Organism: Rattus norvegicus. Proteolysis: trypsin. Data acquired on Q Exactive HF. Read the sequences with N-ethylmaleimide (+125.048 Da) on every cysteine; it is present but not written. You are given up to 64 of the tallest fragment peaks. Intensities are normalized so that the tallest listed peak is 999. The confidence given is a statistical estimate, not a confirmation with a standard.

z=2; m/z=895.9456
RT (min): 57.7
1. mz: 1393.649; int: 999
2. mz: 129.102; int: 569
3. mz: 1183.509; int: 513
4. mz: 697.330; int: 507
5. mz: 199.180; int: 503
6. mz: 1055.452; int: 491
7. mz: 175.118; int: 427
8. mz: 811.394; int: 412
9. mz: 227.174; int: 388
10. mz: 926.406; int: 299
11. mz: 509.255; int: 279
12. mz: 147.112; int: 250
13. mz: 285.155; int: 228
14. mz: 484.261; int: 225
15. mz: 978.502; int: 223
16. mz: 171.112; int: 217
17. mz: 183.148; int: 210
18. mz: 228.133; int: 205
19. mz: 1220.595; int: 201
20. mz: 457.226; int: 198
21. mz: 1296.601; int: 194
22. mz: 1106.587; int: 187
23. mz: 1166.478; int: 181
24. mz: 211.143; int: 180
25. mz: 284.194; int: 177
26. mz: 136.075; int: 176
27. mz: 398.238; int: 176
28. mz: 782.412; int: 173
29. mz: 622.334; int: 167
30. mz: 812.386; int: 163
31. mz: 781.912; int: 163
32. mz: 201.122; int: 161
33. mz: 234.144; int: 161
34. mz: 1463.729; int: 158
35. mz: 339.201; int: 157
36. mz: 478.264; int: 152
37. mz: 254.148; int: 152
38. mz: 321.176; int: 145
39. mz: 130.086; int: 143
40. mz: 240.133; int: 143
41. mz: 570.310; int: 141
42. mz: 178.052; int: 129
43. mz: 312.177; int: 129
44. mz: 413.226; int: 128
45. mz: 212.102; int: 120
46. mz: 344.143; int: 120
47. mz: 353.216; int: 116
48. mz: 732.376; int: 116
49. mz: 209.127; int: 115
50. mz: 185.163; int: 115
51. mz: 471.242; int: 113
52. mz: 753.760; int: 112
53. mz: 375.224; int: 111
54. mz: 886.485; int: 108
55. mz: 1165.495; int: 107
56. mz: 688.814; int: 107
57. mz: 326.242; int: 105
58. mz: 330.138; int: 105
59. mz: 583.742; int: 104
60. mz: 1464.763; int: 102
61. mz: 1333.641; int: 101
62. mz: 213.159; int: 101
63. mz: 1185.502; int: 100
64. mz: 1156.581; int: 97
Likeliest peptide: LGLNPLQEDCVATHR, probability 99%
Mods: only the fixed ones
Calculated mass: 1789.8781 Da
Explained intensity: 50%
Bond coverage: 12 of 14
Protein: Hexokinase-2 (Hk2, P27881)
Position in protein: 359-373
Explained peaks:
b2 171.112
y1 175.118
int(PL-CO) 183.148
int(PL) 211.143
int(NP) 212.102
int(LN) 228.133
b3 284.194
int(GLN) 285.155
y2 312.177
int(PLQ) 339.201
b4 398.238
y3 413.226
b5-NH3 478.264
y4 484.261
y9-NH3²⁺ 583.742
y11-NH3²⁺ 688.814
y11²⁺ 697.330
y6 811.394
y7 926.406
y8 1055.452
y9-H2O 1165.495
y9-NH3 1166.478
y9 1183.509
y10 1296.601
y11 1393.649
Further peaks fit a co-eluting peptide: IIVDELKQEVISTSSK [z=2] - y1 147.112, b2 227.174, y2 234.144, y3 321.176, b3 326.242, y5 509.255, b5 570.310, y6 622.334, y9 978.502